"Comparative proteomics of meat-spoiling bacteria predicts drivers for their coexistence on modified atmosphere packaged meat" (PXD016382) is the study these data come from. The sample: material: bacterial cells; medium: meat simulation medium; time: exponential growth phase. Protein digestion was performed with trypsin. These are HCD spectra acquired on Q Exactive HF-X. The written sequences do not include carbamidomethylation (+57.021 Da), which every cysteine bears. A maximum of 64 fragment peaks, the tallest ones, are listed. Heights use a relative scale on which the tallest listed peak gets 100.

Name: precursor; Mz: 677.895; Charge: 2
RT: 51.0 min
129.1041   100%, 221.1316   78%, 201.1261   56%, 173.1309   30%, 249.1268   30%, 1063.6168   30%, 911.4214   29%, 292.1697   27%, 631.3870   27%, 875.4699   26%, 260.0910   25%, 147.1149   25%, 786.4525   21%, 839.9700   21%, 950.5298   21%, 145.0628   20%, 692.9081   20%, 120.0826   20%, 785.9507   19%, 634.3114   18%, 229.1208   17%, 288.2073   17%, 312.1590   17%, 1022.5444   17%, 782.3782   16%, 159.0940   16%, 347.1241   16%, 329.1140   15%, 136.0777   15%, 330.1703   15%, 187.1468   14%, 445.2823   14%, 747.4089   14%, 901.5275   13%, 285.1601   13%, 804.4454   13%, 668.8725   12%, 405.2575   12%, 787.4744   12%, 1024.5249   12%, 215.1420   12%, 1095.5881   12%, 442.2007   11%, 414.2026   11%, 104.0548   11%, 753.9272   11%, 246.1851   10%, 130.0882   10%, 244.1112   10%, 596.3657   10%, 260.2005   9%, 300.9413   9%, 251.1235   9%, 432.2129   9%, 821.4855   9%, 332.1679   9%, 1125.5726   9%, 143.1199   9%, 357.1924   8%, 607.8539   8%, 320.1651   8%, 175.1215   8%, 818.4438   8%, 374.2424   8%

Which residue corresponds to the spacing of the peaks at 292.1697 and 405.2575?
They sit 113.0878 apart, and that matches leucine or isoleucine (L/I) (residue mass 113.0841).

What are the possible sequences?
YKIEALDYIVK 0.99

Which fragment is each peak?
mz,ion
147.1149,y1
246.1851,y2
821.4855,y7
950.5298,y8
1063.6168,y9
596.3657,y10^2
292.1697,b2
405.2575,b3
129.1041,y1-18
130.0882,y1-17
136.0777,imm(Y)
Likely also present: SGDSLWGIANKNGVSVANLK [z=3] - b2 145.0628, b3 260.0910, y2 260.2005, b4 347.1241, y3 374.2424, y4 445.2823, y6 631.3870, y8 787.4744, y9 901.5275